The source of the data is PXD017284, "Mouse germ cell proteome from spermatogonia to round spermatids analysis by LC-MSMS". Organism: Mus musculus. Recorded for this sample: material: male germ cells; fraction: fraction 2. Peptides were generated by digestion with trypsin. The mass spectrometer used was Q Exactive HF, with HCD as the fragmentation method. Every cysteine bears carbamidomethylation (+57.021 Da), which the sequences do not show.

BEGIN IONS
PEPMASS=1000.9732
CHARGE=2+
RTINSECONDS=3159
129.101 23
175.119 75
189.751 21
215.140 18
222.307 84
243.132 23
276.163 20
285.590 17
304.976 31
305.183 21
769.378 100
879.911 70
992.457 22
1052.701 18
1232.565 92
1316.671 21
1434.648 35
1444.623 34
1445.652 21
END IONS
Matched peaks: 175.119: y(1)+ +R; 276.163: y(2)+ +T; 1232.565: y(9)+; 1444.623: y(11)+ +PD; 879.911: y(14)++ +ASR; 243.132: b(2)+ +LE; 769.378: b(7)+; 1434.648: b(12)+; 215.140: a(2)+; 992.457: precursor-NH3++
Sequences that fit: {"LEASRPDFFNQEYQTR": "good"}
Modifications: none
Molecular formula: C88H129N25O29
Calculated monoisotopic mass: 1999.9388 Da
Precursor mass error: -3.5 ppm
Intensity explained: 66%
Cleavages seen: 6 of 15
Order not fixed by the main ion series: L1-E2, A3-R5, P6-D7, F8-E12, Y13-Q14